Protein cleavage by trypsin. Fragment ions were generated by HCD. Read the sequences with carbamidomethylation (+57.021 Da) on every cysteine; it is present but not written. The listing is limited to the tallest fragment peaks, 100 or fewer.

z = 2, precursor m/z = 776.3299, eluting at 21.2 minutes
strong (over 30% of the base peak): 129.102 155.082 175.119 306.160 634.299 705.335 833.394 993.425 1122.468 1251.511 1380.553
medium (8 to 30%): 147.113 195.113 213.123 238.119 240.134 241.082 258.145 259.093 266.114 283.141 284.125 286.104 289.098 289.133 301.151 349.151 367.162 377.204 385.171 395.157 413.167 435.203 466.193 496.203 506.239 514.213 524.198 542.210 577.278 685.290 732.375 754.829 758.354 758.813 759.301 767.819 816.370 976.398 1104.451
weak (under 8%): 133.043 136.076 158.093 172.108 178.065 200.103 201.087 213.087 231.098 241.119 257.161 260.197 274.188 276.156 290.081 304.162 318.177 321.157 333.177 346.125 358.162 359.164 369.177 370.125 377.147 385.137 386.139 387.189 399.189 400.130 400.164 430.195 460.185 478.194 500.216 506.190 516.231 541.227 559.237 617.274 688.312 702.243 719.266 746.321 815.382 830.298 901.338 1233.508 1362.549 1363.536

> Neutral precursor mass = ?
Using (m/z − 1.00728) × 2, the mass is 1550.645 Da.

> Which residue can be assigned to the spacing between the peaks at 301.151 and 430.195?
Taking the difference yields 129.044, in agreement with glutamate (E), residue mass 129.043.

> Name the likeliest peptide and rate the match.
(carb)-KEEECQAGAAEMR (firm, 99%)

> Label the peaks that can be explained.
- 175.12: y1
- 306.16: y2
- 435.20: y3
- 506.24: y4
- 577.28: y5
- 634.30: y6
- 705.34: y7
- 833.39: y8
- 993.43: y9
- 1122.47: y10
- 1251.51: y11
- 1380.55: y12
- 172.11: b1
- 301.15: b2
- 430.20: b3
- 559.24: b4
- 719.27: b5
- 158.09: y1-NH3
- 289.13: y2-NH3
- 617.27: y6-NH3
- 688.31: y7-NH3
- 815.38: y8-H2O
- 816.37: y8-NH3
- 976.40: y9-NH3
- 1104.45: y10-H2O
- 1233.51: y11-H2O
- 1362.55: y12-H2O
- 1363.54: y12-NH3
- 283.14: b2-H2O
- 284.13: b2-NH3
- 413.17: b3-NH3
- 541.23: b4-H2O
- 542.21: b4-NH3
- 702.24: b5-NH3
- 830.30: b6-NH3
- 901.34: b7-NH3
- 767.82: precursor-NH3++
- 200.10: internal QA
- 201.09: internal AE
- 231.10: internal EE-CO
- 241.08: internal EE-H2O
- 259.09: internal EE
- 289.10: internal CQ
- 290.08: internal EC
- 133.04: immonium C(cam)

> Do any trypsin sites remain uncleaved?
1 missed, following K1.

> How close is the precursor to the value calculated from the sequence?
Error -0.1 ppm vs. calculated m/z 776.3299.

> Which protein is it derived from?
CDK5 regulatory subunit-associated protein 3 (CDK5RAP3, Q96JB5), residues 146 to 158.

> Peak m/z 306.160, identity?
The ion y2 gives the peak at m/z 306.160; it corresponds to the last 2 residues (MR), charge 1+.